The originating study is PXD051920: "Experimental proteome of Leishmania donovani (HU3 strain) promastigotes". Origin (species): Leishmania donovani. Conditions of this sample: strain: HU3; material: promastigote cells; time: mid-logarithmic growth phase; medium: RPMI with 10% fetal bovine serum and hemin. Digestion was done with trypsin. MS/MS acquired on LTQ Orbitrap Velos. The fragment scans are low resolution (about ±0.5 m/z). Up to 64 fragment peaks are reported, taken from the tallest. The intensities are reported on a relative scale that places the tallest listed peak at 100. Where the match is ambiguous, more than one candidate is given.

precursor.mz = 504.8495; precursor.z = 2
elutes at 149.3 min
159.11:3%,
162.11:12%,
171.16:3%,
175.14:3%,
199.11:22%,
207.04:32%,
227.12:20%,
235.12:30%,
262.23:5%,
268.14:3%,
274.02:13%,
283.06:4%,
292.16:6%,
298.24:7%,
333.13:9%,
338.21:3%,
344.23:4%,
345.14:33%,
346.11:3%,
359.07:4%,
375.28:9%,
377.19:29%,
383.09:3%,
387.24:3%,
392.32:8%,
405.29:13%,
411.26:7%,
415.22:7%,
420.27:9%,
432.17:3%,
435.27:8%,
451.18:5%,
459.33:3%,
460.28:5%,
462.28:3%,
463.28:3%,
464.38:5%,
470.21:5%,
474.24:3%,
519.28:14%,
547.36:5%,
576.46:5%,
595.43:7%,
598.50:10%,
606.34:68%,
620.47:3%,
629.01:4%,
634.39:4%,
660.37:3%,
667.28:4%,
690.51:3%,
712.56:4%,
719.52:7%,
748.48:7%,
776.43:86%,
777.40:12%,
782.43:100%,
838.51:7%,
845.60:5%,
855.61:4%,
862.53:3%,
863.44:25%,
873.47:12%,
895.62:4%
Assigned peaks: a2 199.11; b2 227.12; b3 298.24; b4 411.26; y6 598.50; b7-H2O 660.37; y8 782.43; b9 862.53; y9 895.62
Top candidate: LLALLPGIAK
Confidence: 98%
Next best: none found
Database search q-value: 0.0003
Neutral mass: 1007.684 Da
Residues the ladder does not order: L5-A9